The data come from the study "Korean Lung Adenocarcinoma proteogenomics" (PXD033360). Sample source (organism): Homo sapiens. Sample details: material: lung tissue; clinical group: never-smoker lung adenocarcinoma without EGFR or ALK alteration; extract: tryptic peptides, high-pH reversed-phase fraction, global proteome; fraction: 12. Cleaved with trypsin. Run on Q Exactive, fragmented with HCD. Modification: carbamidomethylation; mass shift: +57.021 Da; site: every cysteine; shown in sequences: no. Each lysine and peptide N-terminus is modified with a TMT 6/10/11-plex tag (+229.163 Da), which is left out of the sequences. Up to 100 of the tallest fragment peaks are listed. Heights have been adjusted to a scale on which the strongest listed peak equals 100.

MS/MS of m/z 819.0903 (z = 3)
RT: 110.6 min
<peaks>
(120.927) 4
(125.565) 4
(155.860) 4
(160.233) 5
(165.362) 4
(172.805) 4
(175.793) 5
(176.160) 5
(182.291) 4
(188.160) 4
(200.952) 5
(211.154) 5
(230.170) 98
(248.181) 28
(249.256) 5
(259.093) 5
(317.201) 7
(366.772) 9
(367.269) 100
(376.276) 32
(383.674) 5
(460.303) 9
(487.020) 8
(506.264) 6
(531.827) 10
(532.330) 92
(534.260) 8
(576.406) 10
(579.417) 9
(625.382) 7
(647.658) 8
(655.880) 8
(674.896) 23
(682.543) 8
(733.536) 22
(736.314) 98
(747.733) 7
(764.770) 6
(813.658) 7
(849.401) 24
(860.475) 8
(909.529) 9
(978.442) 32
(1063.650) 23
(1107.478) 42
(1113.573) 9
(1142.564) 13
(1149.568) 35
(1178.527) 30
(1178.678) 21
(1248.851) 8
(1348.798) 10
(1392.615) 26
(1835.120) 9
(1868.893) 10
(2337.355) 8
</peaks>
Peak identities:
mz,ion
376.276,y1
733.536,y2
367.269,y2²⁺
460.303,y4²⁺
1063.650,y6
532.330,y6²⁺
1178.678,y7
1348.798,y9
674.896,y9²⁺
860.475,y12²⁺
317.201,b1
534.260,b3
736.314,b5
849.401,b6
978.442,b7
1107.478,b8
1178.527,b9
1392.615,b11
506.264,a3
259.093,int. EE
230.170,cleaved tag
Top candidate: SGCSDLEEAVDSGADKK
Certainty: 0.99
Bond coverage: 12 of 16
From protein: Golgi-specific brefeldin A-resistance guanine nucleotide exchange factor 1 (GBF1, Q92538)
Protein's organism: Homo sapiens
Residues whose order the peaks leave open: G2-C3, S4-D5, S12-G13, A14-D15